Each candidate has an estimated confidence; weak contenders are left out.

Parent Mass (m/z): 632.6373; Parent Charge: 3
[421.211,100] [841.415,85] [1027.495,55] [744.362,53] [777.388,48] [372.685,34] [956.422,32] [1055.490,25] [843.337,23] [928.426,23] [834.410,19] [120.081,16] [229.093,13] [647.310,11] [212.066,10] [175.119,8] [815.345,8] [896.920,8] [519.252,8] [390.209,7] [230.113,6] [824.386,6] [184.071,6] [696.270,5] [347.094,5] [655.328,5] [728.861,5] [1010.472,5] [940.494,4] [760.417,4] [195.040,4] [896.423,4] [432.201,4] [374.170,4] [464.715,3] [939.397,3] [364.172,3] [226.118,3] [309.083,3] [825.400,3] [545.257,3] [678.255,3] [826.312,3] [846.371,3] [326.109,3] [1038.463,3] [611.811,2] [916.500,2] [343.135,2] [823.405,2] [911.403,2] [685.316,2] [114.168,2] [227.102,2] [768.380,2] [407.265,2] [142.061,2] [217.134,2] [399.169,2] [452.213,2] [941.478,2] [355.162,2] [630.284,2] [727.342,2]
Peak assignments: no ion series assigned
Proposed sequence: no peptide assigned

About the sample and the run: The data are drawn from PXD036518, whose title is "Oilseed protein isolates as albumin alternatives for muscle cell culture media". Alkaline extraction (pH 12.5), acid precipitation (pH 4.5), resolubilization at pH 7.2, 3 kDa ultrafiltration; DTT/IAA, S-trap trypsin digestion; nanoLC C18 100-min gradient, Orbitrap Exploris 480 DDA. Conditions of this sample: organism: Glycine max; material: soybean protein isolate; extract: alkaline extraction, acid precipitation, soluble at pH 7.2, ultrafiltration 3 kDa. The peptides come from proteins digested with trypsin. Peptides were fragmented with HCD and the spectra were recorded on Orbitrap Exploris 480.